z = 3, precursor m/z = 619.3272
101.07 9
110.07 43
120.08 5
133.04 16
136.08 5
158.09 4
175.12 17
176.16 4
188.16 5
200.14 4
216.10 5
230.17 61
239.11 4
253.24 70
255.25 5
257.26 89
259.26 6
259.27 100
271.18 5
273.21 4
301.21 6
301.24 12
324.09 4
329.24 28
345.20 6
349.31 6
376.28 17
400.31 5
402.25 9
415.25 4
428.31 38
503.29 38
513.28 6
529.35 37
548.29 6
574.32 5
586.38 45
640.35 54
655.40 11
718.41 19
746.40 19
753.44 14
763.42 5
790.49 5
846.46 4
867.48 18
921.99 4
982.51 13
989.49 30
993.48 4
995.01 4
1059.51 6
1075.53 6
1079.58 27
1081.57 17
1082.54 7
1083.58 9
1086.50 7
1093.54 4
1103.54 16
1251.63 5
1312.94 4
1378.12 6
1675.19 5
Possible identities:
* (tmt)-VVTGC(cam)QDNLHTNIR (99%)
Formula: C74[13C]4H131N24[15N]O25S
Calculated mass: 1854.9573 Da
Precursor error: +1.3 ppm
Intensity explained: 54%
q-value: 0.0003
Protein match: Conserved oligomeric Golgi complex subunit 5 (MGAL_10B064630, A0A8B6DEB0)
Organism: Mytilus galloprovincialis
Stretches of unproven order: N12-I13
Peak labels: 101.07 = Q immonium, 110.07 = H immonium, 133.04 = C(cam) immonium, 158.09 = y1-NH3, 175.12 = y1, 216.10 = int. TN, 230.17 = intact tag, 239.11 = int. HT, 271.18 = y2-NH3, 301.24 = a1, 329.24 = b1, 400.31 = a2, 402.25 = y3, 428.31 = b2, 503.29 = y4, 529.35 = b3, 586.38 = b4, 640.35 = y5, 718.41 = a5, 746.40 = b5, 753.44 = y6, 867.48 = y7, 982.51 = y8, 989.49 = b7, 1086.50 = b8-NH3, 1093.54 = y9-NH3, 1103.54 = b8

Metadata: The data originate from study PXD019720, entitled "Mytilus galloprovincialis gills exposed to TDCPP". The sample comes from Mytilus galloprovincialis. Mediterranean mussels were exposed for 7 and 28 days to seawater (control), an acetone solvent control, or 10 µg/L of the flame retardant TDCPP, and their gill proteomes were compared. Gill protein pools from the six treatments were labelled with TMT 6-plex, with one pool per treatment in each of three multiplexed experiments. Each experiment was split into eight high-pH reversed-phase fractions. Proteins were proteolysed with trypsin. The instrument in this experiment was LTQ Orbitrap Elite.